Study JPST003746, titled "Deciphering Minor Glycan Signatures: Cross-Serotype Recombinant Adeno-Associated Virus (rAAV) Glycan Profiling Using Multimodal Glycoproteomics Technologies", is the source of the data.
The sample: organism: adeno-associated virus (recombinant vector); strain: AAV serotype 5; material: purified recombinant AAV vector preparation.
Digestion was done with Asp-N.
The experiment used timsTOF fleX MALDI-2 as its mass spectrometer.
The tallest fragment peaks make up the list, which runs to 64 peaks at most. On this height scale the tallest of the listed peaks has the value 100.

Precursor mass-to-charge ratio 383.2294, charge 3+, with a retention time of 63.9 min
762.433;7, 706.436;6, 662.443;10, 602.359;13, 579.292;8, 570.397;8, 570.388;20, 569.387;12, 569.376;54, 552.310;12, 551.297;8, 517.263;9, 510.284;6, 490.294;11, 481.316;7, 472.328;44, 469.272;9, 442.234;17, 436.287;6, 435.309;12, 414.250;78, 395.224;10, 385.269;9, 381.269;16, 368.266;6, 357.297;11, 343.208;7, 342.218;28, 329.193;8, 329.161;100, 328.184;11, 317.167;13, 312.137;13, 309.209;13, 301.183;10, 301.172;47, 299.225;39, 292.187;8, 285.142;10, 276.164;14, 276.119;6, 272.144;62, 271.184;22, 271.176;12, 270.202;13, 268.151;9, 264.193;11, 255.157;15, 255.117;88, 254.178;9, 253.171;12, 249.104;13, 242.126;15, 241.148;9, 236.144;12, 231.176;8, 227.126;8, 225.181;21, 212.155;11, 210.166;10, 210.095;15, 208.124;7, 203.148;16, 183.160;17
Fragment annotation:
mz,ion
329.161,b3
342.218,y3-NH3
395.224,b7²⁺
442.234,b4
472.328,y4
569.376,y5
579.292,b5
706.436,y6
Best hit: DRGIHPIRIA (0.99)
Modified residues: none
Formula: C50H86N18O13
Error: +3.6 ppm
Bonds covered: 5 of 9
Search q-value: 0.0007
Observed mass: 1146.666 Da
Residues the ladder does not order: D1-G3, R8-A10